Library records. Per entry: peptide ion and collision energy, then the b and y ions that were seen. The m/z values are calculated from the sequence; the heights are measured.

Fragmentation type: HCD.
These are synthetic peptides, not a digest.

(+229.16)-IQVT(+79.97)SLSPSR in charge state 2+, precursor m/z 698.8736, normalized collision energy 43
175.119; I=83.0 "y1"
262.151; I=6.0 "y2"
343.254; I=100.0 "b1"
359.204; I=45.0 "y3"
446.236; I=30.0 "y4"
471.313; I=91.0 "b2"
559.320; I=12.0 "y5"
570.381; I=19.0 "b3"
646.352; I=27.0 "y6"
838.427; I=2.0 "b5"

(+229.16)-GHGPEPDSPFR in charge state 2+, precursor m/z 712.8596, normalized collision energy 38
175.119; I=19.0 "y1"
287.192; I=18.0 "b1"
322.187; I=1.0 "y2"
354.187; I=5.0 "b5^2"
402.714; I=2.0 "b6^2"
419.240; I=9.0 "y3"
424.251; I=27.0 "b2"
460.227; I=4.0 "b7^2"
481.272; I=20.0 "b3"
503.743; I=4.0 "b8^2"
506.272; I=100.0 "y4"
552.270; I=2.0 "b9^2"
569.767; I=4.0 "y10^2"
578.325; I=2.0 "b4"
621.299; I=1.0 "y5"
707.367; I=26.0 "b5"
718.352; I=24.0 "y6"
919.447; I=30.0 "b7"
944.447; I=9.0 "y8"
1001.469; I=15.0 "y9"
1006.479; I=3.0 "b8"
1138.528; I=5.0 "y10"
1250.600; I=3.0 "b10"

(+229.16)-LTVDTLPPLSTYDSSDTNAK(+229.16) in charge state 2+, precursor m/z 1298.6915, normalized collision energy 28
343.254; I=8.0 "b1"
376.276; I=6.0 "y1"
444.302; I=4.0 "b2"
447.313; I=3.0 "y2"
543.370; I=8.0 "b3"
561.356; I=2.0 "y3"
658.397; I=28.0 "b4"
662.403; I=13.0 "y4"
759.445; I=20.0 "b5"
777.430; I=2.0 "y5"
862.931; I=18.0 "y14^2"
864.462; I=2.0 "y6"
872.529; I=100.0 "b6"
919.473; I=1.0 "y15^2"
951.494; I=15.0 "y7"
969.582; I=5.0 "b7"
1066.521; I=2.0 "y8"
1127.568; I=1.0 "y19^2"
1179.719; I=3.0 "b9"
1229.585; I=2.0 "y9"
1266.751; I=3.0 "b10"
1330.632; I=5.0 "y10"
1417.664; I=5.0 "y11"
1627.801; I=4.0 "y13"
1645.889; I=4.0 "b13"
1724.854; I=31.0 "y14"
1837.938; I=2.0 "y15"
1938.986; I=2.0 "y16"

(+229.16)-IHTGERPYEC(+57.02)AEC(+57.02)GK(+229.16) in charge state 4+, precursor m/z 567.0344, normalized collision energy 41
188.642; I=1.0 "y1^2"
217.152; I=3.0 "y2^2"
240.660; I=9.0 "b2^2"
291.184; I=4.0 "b3^2"
297.168; I=7.0 "y3^2"
319.695; I=1.0 "b4^2"
343.254; I=29.0 "b1"
376.276; I=29.0 "y1"
395.219; I=1.0 "b8^3"
433.297; I=100.0 "y2"
438.233; I=7.0 "b9^3"
462.267; I=10.0 "b6^2"
480.313; I=18.0 "b2"
491.577; I=2.0 "b10^3"
510.793; I=2.0 "b7^2"
581.361; I=3.0 "b3"
592.325; I=14.0 "b8^2"
593.328; I=72.0 "y3"
638.382; I=1.0 "b4"
656.846; I=59.0 "b9^2"
722.370; I=18.0 "y4"
736.861; I=28.0 "b10^2"
767.425; I=4.0 "b5"
772.380; I=10.0 "b11^2"
793.408; I=3.0 "y5"
836.901; I=6.0 "b12^2"
842.885; I=1.0 "y12^2"
923.526; I=1.0 "b6"

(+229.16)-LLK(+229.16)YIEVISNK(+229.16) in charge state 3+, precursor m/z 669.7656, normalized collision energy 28
343.254; I=9.0 "b1"
345.721; I=2.0 "y4^2"
376.276; I=10.0 "y1"
407.302; I=13.0 "b3^2"
456.338; I=5.0 "b2"
488.833; I=20.0 "b4^2"
490.319; I=20.0 "y2"
545.375; I=68.0 "b5^2"
577.351; I=65.0 "y3"
609.897; I=74.0 "b6^2"
659.431; I=100.0 "b7^2"
690.435; I=41.0 "y4"
715.973; I=90.0 "b8^2"
759.489; I=21.0 "b9^2"
776.479; I=5.0 "y9^2"
789.503; I=20.0 "y5"
816.510; I=4.0 "b10^2"
833.021; I=10.0 "y10^2"
918.546; I=20.0 "y6"
1031.630; I=4.0 "y7"
1194.693; I=3.0 "y8"

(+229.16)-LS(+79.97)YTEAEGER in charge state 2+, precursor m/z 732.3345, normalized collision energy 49
175.119; I=100.0 "y1"
304.162; I=5.0 "y2"
343.254; I=35.0 "b1"
361.183; I=50.0 "y3"
490.226; I=5.0 "y4"
561.263; I=19.0 "y5"
690.305; I=4.0 "y6"
791.353; I=3.0 "y7"
954.416; I=2.0 "y8"

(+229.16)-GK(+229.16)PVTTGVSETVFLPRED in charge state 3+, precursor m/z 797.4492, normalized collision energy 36
134.045; I=1.0 "y1"
287.192; I=10.0 "b1"
322.728; I=30.0 "b2^2"
371.255; I=6.0 "b3^2"
419.188; I=5.0 "y3"
420.789; I=45.0 "b4^2"
471.313; I=44.0 "b5^2"
516.241; I=59.0 "y4"
521.837; I=35.0 "b6^2"
550.347; I=100.0 "b7^2"
599.882; I=51.0 "b8^2"
629.325; I=19.0 "y5"
643.398; I=32.0 "b9^2"
644.450; I=17.0 "b2"
707.919; I=35.0 "b10^2"
758.443; I=38.0 "b11^2"
776.394; I=43.0 "y6"
807.977; I=13.0 "b12^2"
840.571; I=7.0 "b4"
875.462; I=18.0 "y7"
881.511; I=5.0 "b13^2"
941.618; I=5.0 "b5"
976.510; I=24.0 "y8"
986.580; I=1.0 "b15^2"
1099.688; I=6.0 "b7"
1105.552; I=8.0 "y9"
1192.584; I=25.0 "y10"
1198.756; I=2.0 "b8"
1291.653; I=3.0 "y11"
1348.674; I=9.0 "y12"
1449.722; I=5.0 "y13"
1515.878; I=2.0 "b11"
1550.770; I=4.0 "y14"
1746.891; I=3.0 "y16"

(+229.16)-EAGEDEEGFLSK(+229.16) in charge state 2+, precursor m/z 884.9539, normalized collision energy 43
359.213; I=100.0 "b1"
376.276; I=37.0 "y1"
430.250; I=32.0 "b2"
463.308; I=43.0 "y2"
487.271; I=20.0 "b3"
576.392; I=17.0 "y3"
616.314; I=20.0 "b4"
723.460; I=5.0 "y4"
731.341; I=50.0 "b5"
780.482; I=10.0 "y5"
860.383; I=14.0 "b6"
909.524; I=2.0 "y6"
989.426; I=9.0 "b7"
1038.567; I=2.0 "y7"
1046.448; I=12.0 "b8"
1193.516; I=4.0 "b9"